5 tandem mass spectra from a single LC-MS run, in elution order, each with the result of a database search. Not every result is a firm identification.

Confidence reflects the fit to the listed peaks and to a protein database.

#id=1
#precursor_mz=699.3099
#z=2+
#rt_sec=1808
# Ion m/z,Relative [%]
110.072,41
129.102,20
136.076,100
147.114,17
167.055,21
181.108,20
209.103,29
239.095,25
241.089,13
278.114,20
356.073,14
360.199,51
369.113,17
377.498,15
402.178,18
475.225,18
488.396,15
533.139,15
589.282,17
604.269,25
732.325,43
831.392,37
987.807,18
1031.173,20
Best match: TGYNMVQEN(+0.98)GQR
Reliability: 90%
Molecular formula: C56H88N18O22S | Intensity explained: 47% | Bonds covered: 5 of 11 | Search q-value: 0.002 | Residues the ladder does not order: T1-M5, G10-R12
Peak annotations:
- 136.076: imm Y
- 360.199: y_3
- 732.325: y_6
- 831.392: y_7
- 604.269: y_5
- 278.114: int. YN
- 475.225: y_4

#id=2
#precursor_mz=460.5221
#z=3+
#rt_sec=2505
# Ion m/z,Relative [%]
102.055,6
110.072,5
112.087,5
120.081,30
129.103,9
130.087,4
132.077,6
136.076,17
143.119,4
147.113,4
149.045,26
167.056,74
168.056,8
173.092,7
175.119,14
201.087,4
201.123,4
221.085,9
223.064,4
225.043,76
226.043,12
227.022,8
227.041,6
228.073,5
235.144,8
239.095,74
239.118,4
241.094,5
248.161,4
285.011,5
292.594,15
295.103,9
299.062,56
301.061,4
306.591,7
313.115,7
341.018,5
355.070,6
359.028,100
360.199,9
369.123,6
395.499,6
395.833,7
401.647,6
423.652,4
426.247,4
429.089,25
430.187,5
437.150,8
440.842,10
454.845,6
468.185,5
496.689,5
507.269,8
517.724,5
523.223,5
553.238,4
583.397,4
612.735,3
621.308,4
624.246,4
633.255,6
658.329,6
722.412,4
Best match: NC(+57.02)AVEFNFGQR and a calcium ion in place of two protons (+37.947 Da), position not fixed by the fragments
Reliability: 40%
Peak annotations:
- 120.081: imm F
- 175.119: y_1
- 360.199: y_3
- 507.269: y_4
- 454.845: precursor-17^3+
- 633.255: y_10^2+
- 112.087: imm R-17
- 468.185: y_7^2+
- 517.724: y_8^2+
- 624.246: y_10-18^2+
- 621.308: y_5
- 553.238: y_9^2+

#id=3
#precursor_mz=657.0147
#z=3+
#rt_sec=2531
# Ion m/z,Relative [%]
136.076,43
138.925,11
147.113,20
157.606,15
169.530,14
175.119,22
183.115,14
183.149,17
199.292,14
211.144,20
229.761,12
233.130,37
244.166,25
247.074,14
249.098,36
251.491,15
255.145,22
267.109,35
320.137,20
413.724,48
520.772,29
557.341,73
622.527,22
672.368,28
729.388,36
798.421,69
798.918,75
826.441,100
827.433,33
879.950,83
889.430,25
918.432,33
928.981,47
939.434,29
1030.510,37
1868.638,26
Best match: IPYGGSRPMAIPGN(+0.98)ATIPR
Reliability: 90%
Molecular formula: C87H141N25O25S | Intensity explained: 56% | Bonds covered: 8 of 18 | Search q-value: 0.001 | Residues the ladder does not order: I1-P2, G4-A10, A15-P18
Peak annotations:
- 826.441: y_8
- 879.950: y_17^2+
- 798.918: y_16^2+ M+1
- 557.341: y_5
- 798.421: y_16^2+
- 413.724: y_8^2+
- 136.076: imm Y
- 1030.510: b_10
- 729.388: y_7
- 672.368: y_6
- 255.145: y_2-17
- 175.119: y_1
- 211.144: b_2
- 183.149: a_2

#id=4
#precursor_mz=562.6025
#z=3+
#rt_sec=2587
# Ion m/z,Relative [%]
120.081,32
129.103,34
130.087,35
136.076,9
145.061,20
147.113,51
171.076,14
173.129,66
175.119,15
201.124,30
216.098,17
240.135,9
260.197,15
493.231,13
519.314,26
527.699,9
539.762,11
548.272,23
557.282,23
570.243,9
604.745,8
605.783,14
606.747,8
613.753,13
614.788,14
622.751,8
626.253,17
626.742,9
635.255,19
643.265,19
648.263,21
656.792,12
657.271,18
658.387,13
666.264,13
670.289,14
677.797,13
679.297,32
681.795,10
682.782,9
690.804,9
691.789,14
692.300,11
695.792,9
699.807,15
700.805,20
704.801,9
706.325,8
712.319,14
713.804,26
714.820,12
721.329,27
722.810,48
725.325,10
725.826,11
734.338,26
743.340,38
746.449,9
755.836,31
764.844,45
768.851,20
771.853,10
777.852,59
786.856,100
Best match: ISGAEDSIENIGTTIK + a calcium ion in place of two protons (+37.947 Da) (site open)
Reliability: 90%
Peak annotations:
- 786.856: y_15^2+
- 173.129: a_2
- 777.852: y_15-18^2+
- 147.113: y_1
- 743.340: y_14^2+
- 130.087: y_1-17
- 129.103: y_1-18
- 201.124: b_2
- 519.314: y_5
- 734.338: y_14-18^2+
- 216.098: int. SGA
- 260.197: y_2
- 605.783: y_11-18^2+
- 614.788: y_11^2+
- 240.135: b_3-18

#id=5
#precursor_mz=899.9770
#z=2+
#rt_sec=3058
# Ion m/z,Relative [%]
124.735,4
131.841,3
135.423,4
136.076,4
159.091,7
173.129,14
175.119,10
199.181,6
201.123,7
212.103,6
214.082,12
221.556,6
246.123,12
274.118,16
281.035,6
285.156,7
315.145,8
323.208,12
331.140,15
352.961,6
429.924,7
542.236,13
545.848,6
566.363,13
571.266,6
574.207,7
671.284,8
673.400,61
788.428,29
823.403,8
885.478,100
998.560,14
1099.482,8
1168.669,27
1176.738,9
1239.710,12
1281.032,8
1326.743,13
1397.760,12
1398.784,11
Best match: SWGAASAGLLPN(+0.98)GQVLTR
Reliability: 99%
Molecular formula: C79H127N23O25 | Intensity explained: 64% | Bonds covered: 10 of 17 | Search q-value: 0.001 | Residues the ladder does not order: S1-W2, G8-L9, G13-T17
Peak annotations:
- 885.478: y_8
- 673.400: y_6
- 788.428: y_7
- 1168.669: y_11
- 274.118: b_2
- 331.140: b_3
- 998.560: y_9
- 1326.743: y_13
- 542.236: b_6-18
- 246.123: a_2
- 1239.710: y_12
- 175.119: y_1
- 315.145: int. WGA
- 285.156: int. GQV
- 159.091: imm W

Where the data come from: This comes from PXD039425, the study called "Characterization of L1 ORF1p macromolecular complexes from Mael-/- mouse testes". The specimen is from Mus musculus. The sample: strain: C57BL/6; material: testis extract; genotype: Mael knockout; time: 3 months of age; treatment: anti-ORF1p immunoprecipitation; rnase treatment: none. The proteins underwent trypsin digestion. Fragmentation: HCD; instrument: Q Exactive.